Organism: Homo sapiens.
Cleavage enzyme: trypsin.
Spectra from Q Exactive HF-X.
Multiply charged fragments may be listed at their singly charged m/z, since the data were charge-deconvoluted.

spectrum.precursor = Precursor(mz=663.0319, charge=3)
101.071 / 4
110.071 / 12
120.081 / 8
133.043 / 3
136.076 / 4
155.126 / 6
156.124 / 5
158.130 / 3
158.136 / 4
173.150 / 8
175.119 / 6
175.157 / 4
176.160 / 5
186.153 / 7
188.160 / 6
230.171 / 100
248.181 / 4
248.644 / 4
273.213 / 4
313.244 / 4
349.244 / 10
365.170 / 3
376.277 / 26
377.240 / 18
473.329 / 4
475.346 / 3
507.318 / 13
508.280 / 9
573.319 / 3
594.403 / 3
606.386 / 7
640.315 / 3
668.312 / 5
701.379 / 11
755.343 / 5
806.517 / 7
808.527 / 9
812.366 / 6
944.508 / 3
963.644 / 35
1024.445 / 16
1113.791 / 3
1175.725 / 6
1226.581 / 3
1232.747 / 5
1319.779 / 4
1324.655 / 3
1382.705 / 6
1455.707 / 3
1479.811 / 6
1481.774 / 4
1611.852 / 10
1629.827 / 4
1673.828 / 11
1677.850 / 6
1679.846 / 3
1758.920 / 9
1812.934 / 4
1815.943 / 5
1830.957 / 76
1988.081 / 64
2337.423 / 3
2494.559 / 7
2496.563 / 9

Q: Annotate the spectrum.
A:
120.081	imm(F)
133.043	imm(C(cam))
230.171	whole tag
349.244	a1+
376.277	y1+
377.240	b1+
507.318	y2+
508.280	b2+
606.386	y3+
640.315	a3+
668.312	b3+
755.343	b4+
812.366	b5+
963.644	y4+
1024.445	b7+
1175.725	y6+
1232.747	y7+
1319.779	y8+
1479.811	y9+

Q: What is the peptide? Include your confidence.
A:
- (tmt)-FMC(cam)SGPDK(tmt)VMK(tmt): 0.99

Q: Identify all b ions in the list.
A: b1, b2, b3, b4, b5 and b7.

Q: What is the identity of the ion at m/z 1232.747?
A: The peak at m/z 1232.747 is y7+: the last 7 residues (GPDKVMK), charge 1+.

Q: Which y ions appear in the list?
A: y1, y2, y3, y4, y6, y7, y8 and y9.